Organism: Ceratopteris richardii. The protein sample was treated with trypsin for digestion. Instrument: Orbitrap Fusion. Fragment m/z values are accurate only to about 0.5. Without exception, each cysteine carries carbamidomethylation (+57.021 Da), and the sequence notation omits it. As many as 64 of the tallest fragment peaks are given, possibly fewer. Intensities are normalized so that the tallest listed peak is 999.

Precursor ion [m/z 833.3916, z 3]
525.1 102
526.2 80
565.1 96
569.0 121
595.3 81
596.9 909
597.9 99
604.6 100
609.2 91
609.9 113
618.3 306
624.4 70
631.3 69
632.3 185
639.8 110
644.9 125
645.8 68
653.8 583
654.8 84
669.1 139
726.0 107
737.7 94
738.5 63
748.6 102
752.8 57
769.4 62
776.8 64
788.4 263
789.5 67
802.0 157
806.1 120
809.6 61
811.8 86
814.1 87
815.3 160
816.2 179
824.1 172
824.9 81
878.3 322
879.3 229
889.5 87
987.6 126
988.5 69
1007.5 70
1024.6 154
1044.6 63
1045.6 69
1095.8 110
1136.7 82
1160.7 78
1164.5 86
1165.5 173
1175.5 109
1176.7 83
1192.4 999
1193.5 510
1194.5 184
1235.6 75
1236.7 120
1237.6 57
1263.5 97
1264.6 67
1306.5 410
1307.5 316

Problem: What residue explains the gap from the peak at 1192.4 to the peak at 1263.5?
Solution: Measured gap 71.1 versus residue mass 71.0: a match to alanine (A).

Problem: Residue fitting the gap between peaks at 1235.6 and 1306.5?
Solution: Taking the difference yields 70.9, in agreement with alanine (A), residue mass 71.0.

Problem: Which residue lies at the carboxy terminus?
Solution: That is lysine (K).

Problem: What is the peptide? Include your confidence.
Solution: {"FDAEKEDETVAAPADDGIVNTYK": "high, 99%"}

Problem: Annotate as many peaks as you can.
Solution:
y4	525.1
y5	624.4
y9	1024.6
y11	1192.4
y11^2+	596.9
y12	1263.5
y12^2+	632.3
b10	1164.5
b11	1235.6
b11^2+	618.3
b12	1306.5
b12^2+	653.8
b14^2+	737.7
b19^2+	987.6
b20^2+	1044.6
y9-NH3	1007.5
b12-H2O^2+	644.9
y11 M+1	1193.5
y12 M+1	1264.6
b12 M+1	1307.5